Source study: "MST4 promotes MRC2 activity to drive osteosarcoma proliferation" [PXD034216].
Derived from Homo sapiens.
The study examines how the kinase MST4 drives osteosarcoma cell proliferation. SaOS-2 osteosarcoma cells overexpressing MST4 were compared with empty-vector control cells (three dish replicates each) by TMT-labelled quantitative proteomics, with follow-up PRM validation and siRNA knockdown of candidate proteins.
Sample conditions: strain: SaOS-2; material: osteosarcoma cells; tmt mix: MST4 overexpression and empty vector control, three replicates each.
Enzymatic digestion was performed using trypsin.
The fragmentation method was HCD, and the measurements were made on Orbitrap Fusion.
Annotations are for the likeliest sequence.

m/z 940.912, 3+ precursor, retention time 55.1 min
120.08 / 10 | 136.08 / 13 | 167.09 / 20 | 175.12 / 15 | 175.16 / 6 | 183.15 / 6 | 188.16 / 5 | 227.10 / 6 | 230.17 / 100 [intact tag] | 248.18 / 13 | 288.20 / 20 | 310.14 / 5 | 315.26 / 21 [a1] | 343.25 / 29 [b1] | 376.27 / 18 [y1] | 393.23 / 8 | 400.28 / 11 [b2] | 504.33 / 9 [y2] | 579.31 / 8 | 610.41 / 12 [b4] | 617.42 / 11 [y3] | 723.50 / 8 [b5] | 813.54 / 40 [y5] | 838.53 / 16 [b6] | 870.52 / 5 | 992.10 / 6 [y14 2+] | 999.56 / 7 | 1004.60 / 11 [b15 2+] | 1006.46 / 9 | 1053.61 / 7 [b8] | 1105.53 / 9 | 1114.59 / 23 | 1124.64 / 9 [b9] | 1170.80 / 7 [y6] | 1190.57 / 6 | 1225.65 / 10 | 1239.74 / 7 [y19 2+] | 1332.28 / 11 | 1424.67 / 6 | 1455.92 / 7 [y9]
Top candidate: [TMT6plex]-IGPILDTNALQGEVK[TMT6plex]PVLQK[TMT6plex] [99%]
Modified residues: a TMT 6/10/11-plex tag on the N-terminus, a TMT 6/10/11-plex tag on K15 and a TMT 6/10/11-plex tag on K20 | Formula: C120[13C]12H225N28[15N]3O35 | Theoretical neutral mass: 2819.7093 Da | Share of listed intensity explained: 60% | Backbone bonds with an ion: 13 of 19 | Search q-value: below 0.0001 | Source protein: Serine/threonine-protein phosphatase 2A 65 kDa regulatory subunit A beta isoform (PPP2R1B, P30154) | Protein positions: 559-578 | Neutral mass: 2819.714 Da | Residues the ladder does not order: P3-I4, T7-N8, L10-Q11, G12-V14, P16-V17